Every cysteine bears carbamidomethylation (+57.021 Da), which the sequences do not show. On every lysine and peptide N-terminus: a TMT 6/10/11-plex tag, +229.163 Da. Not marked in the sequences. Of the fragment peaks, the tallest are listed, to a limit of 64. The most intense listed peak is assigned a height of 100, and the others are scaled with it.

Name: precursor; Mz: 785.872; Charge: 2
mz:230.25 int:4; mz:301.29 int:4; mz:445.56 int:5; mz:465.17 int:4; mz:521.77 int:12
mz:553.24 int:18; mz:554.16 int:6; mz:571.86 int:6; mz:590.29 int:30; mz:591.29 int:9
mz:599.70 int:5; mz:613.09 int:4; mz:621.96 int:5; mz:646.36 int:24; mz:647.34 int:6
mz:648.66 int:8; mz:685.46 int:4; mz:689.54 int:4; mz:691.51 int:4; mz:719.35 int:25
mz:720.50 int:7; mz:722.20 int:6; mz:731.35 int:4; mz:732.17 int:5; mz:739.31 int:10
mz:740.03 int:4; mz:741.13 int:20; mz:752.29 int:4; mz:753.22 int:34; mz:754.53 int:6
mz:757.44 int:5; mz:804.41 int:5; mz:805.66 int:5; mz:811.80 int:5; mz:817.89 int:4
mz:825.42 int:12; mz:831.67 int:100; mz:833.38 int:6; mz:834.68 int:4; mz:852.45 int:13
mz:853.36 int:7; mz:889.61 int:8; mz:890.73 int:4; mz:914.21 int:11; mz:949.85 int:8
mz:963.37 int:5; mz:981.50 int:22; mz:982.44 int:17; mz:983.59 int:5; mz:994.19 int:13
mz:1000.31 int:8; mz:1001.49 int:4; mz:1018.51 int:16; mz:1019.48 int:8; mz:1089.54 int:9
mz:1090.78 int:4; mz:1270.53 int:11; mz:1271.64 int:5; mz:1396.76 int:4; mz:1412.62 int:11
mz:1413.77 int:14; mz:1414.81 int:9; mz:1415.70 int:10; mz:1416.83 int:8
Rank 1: ASSDEIGEAFCR
Posterior probability: 99%
Modifications: only the fixed ones
Molecular formula: C62[13C]4H104N17[15N]O24S
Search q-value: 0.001
Neutral mass: 1569.729 Da
Residues the ladder does not order: S2-D4, F10-C11
Fragment annotation: 301.29 is b1, 465.17 is y3-NH3, 553.24 is y4, 554.16 is y4 isotope, 590.29 is b4, 591.29 is b4 isotope, 719.35 is b5, 720.50 is b5 isotope, 739.31 is y6, 804.41 is a6, 852.45 is y7, 853.36 is y7 isotope, 889.61 is b7, 890.73 is b7 isotope, 963.37 is y8-H2O, 981.50 is y8, 982.44 is y8 isotope, 1018.51 is b8, 1019.48 is b8 isotope, 1089.54 is b9, 1270.53 is y11, 1271.64 is y11 isotope, 1396.76 is b11

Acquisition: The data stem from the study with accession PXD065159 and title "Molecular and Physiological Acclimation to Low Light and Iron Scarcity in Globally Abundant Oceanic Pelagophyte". The sample is from Pelagomonas calceolata. Sample conditions: strain: CCMP1756; material: cells; medium: Aquil synthetic seawater; mixed conditions: iron replete, deplete and resupply at high and low light, day and night, plus pooled reference; fraction: 10. For digestion, trypsin was used. The peptide ions were fragmented by CID; the mass spectrometer was LTQ Orbitrap Velos. Expect fragment mass errors of up to 0.5 m/z.